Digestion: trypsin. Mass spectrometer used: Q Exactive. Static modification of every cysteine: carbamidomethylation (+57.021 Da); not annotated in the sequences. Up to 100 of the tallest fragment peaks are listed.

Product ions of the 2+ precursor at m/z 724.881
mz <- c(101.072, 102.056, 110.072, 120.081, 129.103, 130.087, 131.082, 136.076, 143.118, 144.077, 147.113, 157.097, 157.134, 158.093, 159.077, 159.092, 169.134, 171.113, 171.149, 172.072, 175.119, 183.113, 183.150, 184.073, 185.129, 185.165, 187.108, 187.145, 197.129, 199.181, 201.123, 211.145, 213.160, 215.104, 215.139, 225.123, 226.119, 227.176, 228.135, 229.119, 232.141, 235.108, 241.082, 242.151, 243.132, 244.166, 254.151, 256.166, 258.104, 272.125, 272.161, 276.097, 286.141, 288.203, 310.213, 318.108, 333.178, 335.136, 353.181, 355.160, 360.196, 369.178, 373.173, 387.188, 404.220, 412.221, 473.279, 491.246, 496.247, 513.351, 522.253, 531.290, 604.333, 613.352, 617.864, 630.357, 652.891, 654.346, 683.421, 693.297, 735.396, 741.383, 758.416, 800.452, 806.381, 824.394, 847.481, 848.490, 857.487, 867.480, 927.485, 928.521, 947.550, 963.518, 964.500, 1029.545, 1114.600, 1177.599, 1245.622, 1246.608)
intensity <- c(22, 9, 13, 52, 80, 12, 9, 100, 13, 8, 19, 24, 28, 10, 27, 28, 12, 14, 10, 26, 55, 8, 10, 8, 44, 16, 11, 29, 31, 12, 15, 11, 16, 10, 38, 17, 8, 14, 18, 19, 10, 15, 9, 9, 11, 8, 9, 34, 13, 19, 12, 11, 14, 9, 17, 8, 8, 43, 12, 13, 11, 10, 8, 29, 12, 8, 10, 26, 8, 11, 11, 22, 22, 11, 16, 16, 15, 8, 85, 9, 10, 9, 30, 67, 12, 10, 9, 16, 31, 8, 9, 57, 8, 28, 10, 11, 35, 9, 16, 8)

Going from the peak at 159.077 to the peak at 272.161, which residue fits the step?
For a gap of 113.084, the match is leucine or isoleucine (L/I), with residue mass 113.084.

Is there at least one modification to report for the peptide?
Negative.

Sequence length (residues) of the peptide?
The peptide is 14 residues long.

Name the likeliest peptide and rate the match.
TGIDVYPVLSAADK [very high]

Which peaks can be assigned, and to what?
147.113: y1+
333.178: y3+
404.220: y4+
491.246: y5+
604.333: y6+
800.452: y8+
963.518: y9+
159.077: b2+
272.161: b3+
387.188: b4+
129.103: y1-H2O+
130.087: y1-NH3+
254.151: b3-H2O+
369.178: b4-H2O+
131.082: a2+
244.166: a3+
286.141: GID internal
310.213: PVL internal
473.279: YPVL internal
136.076: imm. Y

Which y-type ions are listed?
y1, y3, y4, y5, y6, y8 and y9.

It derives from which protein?
Sidoreflexin (NCU00227, Q7RZY4), residues 208 to 221.

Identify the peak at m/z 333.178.
Peak at m/z 333.178, assigned y3+: the last 3 residues (ADK), charge 1+.